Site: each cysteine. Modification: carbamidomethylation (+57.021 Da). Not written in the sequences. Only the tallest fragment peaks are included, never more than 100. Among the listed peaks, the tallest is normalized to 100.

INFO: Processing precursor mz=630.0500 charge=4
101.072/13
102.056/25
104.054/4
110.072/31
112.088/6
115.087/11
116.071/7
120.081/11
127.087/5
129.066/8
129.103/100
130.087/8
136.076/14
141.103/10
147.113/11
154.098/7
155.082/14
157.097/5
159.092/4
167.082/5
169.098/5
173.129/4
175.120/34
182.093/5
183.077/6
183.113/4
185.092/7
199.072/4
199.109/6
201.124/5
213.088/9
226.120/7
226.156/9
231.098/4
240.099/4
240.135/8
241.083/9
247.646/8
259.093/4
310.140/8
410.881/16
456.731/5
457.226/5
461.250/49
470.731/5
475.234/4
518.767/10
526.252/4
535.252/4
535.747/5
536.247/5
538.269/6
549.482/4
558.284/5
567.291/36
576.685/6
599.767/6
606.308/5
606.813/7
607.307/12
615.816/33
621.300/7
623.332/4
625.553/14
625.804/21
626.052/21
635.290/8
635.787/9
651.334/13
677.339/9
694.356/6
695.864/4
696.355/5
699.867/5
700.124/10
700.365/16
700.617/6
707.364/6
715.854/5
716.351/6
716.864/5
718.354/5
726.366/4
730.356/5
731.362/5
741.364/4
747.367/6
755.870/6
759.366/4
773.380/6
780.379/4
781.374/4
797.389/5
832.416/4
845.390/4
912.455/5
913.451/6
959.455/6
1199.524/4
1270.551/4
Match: QAEKRSEEEEAPPDGAVAEYRR (0.90)
Calculated monoisotopic mass: 2516.1892 Da
Share of listed intensity explained: 54%
Bond coverage: 13 of 21
Protein match: Spliceosome-associated protein CWC27 homolog (CWC27, Q6UX04)
Measured neutral mass: 2516.171 Da
Annotation: 175.120 = y1; 247.646 = y3^2; 623.332 = y4; 694.356 = y5; 461.250 = y8^2; 518.767 = y9^2; 567.291 = y10^2; 615.816 = y11^2; 410.881 = y11^3; 651.334 = y12^2; 715.854 = y13^2; 780.379 = y14^2; 730.356 = y19^3; 773.380 = y20^3; 606.308 = y4-NH3; 677.339 = y5-NH3; 558.284 = y10-H2O^2; 606.813 = y11-H2O^2; 607.307 = y11-NH3^2; 182.093 = b2-H2O; 183.077 = b2-NH3; 470.731 = b8-H2O^2; 535.252 = b9-H2O^2; 535.747 = b9-NH3^2; 1199.524 = b10-NH3; 599.767 = b10-H2O^2; 1270.551 = b11-NH3; 635.290 = b11-H2O^2; 635.787 = b11-NH3^2; 101.072 = a1; 625.553 = prec-H2O^4; 625.804 = prec-NH3^4; 129.066 = GA internal; 141.103 = AP-CO internal; 169.098 = AP internal; 185.092 = PD-CO internal; 213.088 = PD internal; 231.098 = EE-CO internal; 241.083 = EE-H2O internal; 259.093 = EE internal; 310.140 = PPD internal; 102.056 = imm E; 112.088 = imm R-NH3; 136.076 = imm Y; 536.247 = b9-NH3^2 iso1; 626.052 = prec-NH3^4 iso1; 716.351 = y13^2 iso1

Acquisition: Organism of origin: Homo sapiens. Recorded for this sample: material: peripheral blood mononuclear cells; treatment: inflammatory stimulation plus dexamethasone; extract: nuclear proteins; method: Q Exactive LC-MS/MS. The proteins had been digested by trypsin. Fragmentation type: HCD.